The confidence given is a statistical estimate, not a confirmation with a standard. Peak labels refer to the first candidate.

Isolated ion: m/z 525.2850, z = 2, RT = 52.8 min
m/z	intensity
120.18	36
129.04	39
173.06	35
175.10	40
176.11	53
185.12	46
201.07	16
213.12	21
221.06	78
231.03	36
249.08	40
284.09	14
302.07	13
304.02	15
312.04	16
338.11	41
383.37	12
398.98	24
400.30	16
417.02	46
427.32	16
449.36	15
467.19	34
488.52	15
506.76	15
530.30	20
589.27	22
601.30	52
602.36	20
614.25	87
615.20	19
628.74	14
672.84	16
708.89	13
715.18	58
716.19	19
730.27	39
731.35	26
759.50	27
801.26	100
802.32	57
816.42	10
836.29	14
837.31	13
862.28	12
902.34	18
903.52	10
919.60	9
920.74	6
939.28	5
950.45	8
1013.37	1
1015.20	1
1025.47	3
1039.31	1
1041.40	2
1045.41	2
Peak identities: 175.10 = y1, 304.02 = y2, 417.02 = y3, 530.30 = y4, 601.30 = y5, 730.27 = y6, 801.26 = y7, 902.34 = y8, 249.08 = b2, 231.03 = b2-H2O, 302.07 = b3-H2O, 221.06 = a2, 602.36 = y5+i, 802.32 = y7+i, 903.52 = y8+i
Potential peptides:
1. FTAEAILER - confident, 99%
Molecular formula: C47H76N12O15 | Matched intensity: 41% | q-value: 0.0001 | Neutral mass: 1048.555 Da | Residues whose order the peaks leave open: none

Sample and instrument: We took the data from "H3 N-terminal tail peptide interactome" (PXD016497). The sample was sourced from Xenopus laevis. The study asks why the histone variant H3.3, and in particular its serine 31, is required for Xenopus gastrulation. Biotinylated H3.3 N-terminal tail peptides (wild type, S31A, phospho-mimic S31D) were used as baits in pull-downs from interphase or mitotic Xenopus egg extracts to identify proteins attracted or repelled by the S31 change. Sample conditions: material: egg extract; extract: biotinylated H3.3 N-terminal tail peptide pull-down, streptavidin beads. The protease used was trypsin. MS/MS on Orbitrap Fusion, fragmentation by HCD. Fragments were measured at unit resolution, so match them within 0.5 m/z.